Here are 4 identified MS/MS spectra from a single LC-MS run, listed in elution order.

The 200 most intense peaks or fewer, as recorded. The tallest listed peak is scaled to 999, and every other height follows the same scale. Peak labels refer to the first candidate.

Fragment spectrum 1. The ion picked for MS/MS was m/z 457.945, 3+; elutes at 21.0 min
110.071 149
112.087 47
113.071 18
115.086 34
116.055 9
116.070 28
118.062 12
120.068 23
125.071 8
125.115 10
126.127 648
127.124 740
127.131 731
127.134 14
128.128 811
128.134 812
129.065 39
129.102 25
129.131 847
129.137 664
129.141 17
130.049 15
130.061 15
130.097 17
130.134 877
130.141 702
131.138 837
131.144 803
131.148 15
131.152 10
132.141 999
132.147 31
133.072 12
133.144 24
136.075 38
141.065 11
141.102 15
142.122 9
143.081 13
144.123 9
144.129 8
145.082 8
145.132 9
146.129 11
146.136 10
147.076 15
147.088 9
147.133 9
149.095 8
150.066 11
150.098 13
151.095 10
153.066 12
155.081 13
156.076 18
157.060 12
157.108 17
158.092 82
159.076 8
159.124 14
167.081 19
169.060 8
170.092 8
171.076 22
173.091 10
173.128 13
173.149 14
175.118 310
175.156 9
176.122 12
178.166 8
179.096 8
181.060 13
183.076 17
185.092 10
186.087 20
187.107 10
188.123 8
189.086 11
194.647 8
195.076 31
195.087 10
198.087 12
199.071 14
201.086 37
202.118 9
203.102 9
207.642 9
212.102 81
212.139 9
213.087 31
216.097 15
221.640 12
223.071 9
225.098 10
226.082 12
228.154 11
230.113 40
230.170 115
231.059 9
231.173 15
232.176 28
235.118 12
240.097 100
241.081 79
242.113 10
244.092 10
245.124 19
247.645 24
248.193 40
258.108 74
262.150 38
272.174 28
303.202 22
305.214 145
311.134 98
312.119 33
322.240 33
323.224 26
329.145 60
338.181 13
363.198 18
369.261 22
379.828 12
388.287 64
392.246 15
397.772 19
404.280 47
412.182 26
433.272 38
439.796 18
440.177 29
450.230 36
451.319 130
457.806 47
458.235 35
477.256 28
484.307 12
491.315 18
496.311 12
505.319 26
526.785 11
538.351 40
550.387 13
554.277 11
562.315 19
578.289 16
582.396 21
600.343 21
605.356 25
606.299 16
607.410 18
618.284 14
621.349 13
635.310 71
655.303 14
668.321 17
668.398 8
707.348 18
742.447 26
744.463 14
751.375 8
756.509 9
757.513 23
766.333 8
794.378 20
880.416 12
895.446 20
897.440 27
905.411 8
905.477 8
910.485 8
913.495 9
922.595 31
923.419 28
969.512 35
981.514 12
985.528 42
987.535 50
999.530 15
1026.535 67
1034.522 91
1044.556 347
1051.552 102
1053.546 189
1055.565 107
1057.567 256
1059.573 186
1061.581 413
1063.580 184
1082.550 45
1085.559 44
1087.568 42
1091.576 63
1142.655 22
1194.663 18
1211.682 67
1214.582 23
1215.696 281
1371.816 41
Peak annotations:
112.087 → imm(R-NH3)
126.127 → reporter ion
127.124 → reporter ion
127.131 → reporter ion
127.134 → reporter ion
128.128 → reporter ion
128.134 → reporter ion
129.131 → reporter ion
129.137 → reporter ion
129.141 → reporter ion
130.134 → reporter ion
130.141 → reporter ion
131.138 → reporter ion
131.144 → reporter ion
131.148 → reporter ion
131.152 → reporter ion
132.141 → reporter ion
132.147 → reporter ion
133.144 → reporter ion
157.108 → y1-H2O
158.092 → y1-NH3
175.118 → y1
176.122 → y1 M+1
245.124 → y2-NH3
262.150 → y2
305.214 → intact tag
363.198 → y3
369.261 → b1(2+)
397.772 → b2(2+)
450.230 → y4
496.311 → b4-H2O(2+)
505.319 → b4(2+)
578.289 → y5
618.284 → y6-NH3
635.310 → y6
922.595 → b3
1371.816 → precursor
Ranking:
- [+304.2071]-K[+304.2071]GQSTSR (confidence 90%)
Bond coverage: 6 of 6

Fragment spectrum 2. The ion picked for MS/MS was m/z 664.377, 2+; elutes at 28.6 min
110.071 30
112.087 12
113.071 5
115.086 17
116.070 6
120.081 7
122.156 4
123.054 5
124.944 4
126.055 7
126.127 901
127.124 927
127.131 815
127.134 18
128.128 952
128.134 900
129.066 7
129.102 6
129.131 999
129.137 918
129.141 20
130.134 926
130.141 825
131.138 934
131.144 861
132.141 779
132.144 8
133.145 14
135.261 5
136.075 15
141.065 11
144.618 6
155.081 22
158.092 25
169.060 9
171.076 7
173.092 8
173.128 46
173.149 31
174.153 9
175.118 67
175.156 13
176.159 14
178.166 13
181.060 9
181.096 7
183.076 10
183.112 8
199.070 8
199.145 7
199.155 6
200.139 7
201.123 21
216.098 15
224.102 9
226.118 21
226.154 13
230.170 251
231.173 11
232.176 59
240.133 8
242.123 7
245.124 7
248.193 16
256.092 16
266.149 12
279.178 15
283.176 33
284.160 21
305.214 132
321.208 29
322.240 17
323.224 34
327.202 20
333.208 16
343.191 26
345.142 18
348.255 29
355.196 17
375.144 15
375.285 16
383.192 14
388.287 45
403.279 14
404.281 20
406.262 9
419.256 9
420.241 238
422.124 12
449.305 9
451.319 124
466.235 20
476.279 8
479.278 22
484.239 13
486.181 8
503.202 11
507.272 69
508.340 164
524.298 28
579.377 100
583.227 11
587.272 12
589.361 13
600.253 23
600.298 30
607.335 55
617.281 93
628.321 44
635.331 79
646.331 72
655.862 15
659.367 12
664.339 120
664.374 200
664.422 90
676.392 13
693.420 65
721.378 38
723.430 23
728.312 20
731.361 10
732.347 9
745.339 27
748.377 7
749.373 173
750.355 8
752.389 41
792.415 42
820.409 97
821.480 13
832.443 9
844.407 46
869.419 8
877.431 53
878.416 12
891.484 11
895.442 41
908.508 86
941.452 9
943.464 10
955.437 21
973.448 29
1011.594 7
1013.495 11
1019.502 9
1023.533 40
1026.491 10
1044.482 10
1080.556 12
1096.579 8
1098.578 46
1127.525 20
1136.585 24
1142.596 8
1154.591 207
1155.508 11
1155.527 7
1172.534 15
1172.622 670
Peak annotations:
126.127 → reporter ion
127.124 → reporter ion
127.131 → reporter ion
127.134 → reporter ion
128.128 → reporter ion
128.134 → reporter ion
129.131 → reporter ion
129.137 → reporter ion
129.141 → reporter ion
130.134 → reporter ion
130.141 → reporter ion
131.138 → reporter ion
131.144 → reporter ion
132.141 → reporter ion
132.144 → reporter ion
133.145 → reporter ion
305.214 → intact tag
420.241 → b1
451.319 → y1
479.278 → a2
507.272 → b2
508.340 → y2
579.377 → y3
607.335 → a3
635.331 → b3
655.862 → precursor-NH3(2+)
664.374 → precursor(2+)
676.392 → y4-NH3
693.420 → y4
721.378 → a4
731.361 → b4-H2O
732.347 → b4-NH3
749.373 → b4
792.415 → a5
820.409 → b5
821.480 → y5
877.431 → b6
891.484 → y6-NH3
908.508 → y6
Ranking:
- [+304.2071]-DSQNAGK[+304.2071] (confidence 99%)
Bond coverage: 6 of 6

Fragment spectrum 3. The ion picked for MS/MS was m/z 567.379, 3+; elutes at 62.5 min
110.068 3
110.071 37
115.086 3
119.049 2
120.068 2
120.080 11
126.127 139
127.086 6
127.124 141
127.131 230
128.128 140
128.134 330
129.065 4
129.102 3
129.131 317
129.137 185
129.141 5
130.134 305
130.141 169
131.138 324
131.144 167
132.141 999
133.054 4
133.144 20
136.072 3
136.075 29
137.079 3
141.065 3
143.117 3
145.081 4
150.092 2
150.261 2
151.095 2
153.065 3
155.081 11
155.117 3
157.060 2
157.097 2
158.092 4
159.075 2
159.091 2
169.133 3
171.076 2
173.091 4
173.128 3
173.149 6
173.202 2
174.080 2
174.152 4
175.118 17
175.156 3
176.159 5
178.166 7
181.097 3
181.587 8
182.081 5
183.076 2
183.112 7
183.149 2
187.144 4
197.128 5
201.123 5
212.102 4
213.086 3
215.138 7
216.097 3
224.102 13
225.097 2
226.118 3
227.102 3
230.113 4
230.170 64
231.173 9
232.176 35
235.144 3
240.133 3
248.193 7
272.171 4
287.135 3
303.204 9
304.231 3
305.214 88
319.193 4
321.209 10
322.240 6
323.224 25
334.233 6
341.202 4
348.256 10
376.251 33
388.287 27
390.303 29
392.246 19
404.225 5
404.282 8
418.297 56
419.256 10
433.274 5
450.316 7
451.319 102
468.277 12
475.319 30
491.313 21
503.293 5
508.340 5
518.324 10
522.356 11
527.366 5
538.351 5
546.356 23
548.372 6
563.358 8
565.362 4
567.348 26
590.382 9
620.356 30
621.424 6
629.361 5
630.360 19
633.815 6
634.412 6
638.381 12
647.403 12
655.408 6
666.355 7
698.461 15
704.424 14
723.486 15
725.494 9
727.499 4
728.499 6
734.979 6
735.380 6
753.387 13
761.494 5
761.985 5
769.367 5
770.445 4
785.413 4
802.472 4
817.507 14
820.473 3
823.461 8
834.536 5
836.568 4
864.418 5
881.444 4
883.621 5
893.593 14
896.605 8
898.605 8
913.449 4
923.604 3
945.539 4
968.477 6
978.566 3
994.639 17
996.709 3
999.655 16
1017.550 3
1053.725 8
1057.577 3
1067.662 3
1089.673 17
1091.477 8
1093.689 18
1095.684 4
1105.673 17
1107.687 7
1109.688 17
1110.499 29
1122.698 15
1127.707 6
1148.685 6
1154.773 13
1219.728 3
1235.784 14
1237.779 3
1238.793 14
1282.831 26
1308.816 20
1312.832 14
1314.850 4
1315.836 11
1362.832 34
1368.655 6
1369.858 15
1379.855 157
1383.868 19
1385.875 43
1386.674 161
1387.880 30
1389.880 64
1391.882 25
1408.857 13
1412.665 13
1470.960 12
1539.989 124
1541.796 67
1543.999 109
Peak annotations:
126.127 → reporter ion
127.124 → reporter ion
127.131 → reporter ion
128.128 → reporter ion
128.134 → reporter ion
129.131 → reporter ion
129.137 → reporter ion
129.141 → reporter ion
130.134 → reporter ion
130.141 → reporter ion
131.138 → reporter ion
131.144 → reporter ion
132.141 → reporter ion
133.144 → reporter ion
305.214 → intact tag
390.303 → a1
418.297 → b1
451.319 → y1
527.366 → y4(2+)
546.356 → b2
647.403 → b3
704.424 → b4
817.507 → b5
883.621 → y2
996.709 → y3
1053.725 → y4
1154.773 → y5
1282.831 → y6
Ranking:
- [+304.2071]-IQTGLK[+304.2071]K[+304.2071] (confidence 90%)
Bond coverage: 6 of 6

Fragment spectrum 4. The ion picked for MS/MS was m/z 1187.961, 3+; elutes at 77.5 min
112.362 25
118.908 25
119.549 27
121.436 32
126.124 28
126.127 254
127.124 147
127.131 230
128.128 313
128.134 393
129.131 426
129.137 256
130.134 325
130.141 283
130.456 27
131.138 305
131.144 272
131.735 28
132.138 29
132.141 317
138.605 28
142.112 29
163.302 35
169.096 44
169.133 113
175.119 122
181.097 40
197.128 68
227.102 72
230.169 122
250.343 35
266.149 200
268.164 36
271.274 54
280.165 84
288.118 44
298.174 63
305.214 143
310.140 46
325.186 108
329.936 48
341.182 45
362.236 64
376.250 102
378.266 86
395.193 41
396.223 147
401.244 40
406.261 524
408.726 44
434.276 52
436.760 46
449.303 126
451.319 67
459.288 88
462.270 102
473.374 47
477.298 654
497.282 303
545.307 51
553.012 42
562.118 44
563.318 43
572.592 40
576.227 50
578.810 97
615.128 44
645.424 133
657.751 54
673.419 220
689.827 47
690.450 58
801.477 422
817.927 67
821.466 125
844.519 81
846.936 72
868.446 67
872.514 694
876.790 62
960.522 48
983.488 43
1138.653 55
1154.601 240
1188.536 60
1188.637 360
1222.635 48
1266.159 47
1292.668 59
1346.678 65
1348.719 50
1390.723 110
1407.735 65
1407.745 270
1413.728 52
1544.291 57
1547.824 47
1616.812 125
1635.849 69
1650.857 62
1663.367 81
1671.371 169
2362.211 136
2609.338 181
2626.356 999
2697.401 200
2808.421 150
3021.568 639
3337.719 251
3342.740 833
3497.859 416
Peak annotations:
126.124 → reporter ion
126.127 → reporter ion
127.124 → reporter ion
127.131 → reporter ion
128.128 → reporter ion
128.134 → reporter ion
129.131 → reporter ion
129.137 → reporter ion
130.134 → reporter ion
130.141 → reporter ion
131.138 → reporter ion
131.144 → reporter ion
132.138 → reporter ion
132.141 → reporter ion
175.119 → y1
266.149 → internal APP
268.164 → internal APV
280.165 → internal PVT-H2O
298.174 → internal PVT
305.214 → intact tag
325.186 → internal PVQ
341.182 → internal PSGV
378.266 → a1
395.193 → internal PEPA
396.223 → internal APVQ
406.261 → b1
408.726 → y7(2+)
449.303 → a2
459.288 → b2-H2O
462.270 → internal PPAPV
477.298 → b2
497.282 → y5
563.318 → internal PPAPVT
578.810 → y11(2+)
645.424 → a4
673.419 → b4
801.477 → b5
844.519 → a6
872.514 → b6
1407.745 → y14-CH4SO
2626.356 → y26-CH4SO
2697.401 → y27-CH4SO
3021.568 → y30-CH4SO
Ranking:
- [+304.2071]-TAPVQAPPAPVTVTETPEPAM[+15.9949]PSGVYRPPGAR (confidence 90%)
Bond coverage: 9 of 31

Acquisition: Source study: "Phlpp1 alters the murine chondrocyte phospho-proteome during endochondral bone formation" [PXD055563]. The sample material stems from Mus musculus. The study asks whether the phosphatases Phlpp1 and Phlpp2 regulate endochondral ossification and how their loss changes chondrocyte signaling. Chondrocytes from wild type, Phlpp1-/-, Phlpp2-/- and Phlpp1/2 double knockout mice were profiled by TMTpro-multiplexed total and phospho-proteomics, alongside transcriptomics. The sample: material: chondrocytes; extract: total protein (unenriched); fraction: 11. Proteins were digested with trypsin. Which instrument? Orbitrap Fusion Lumos.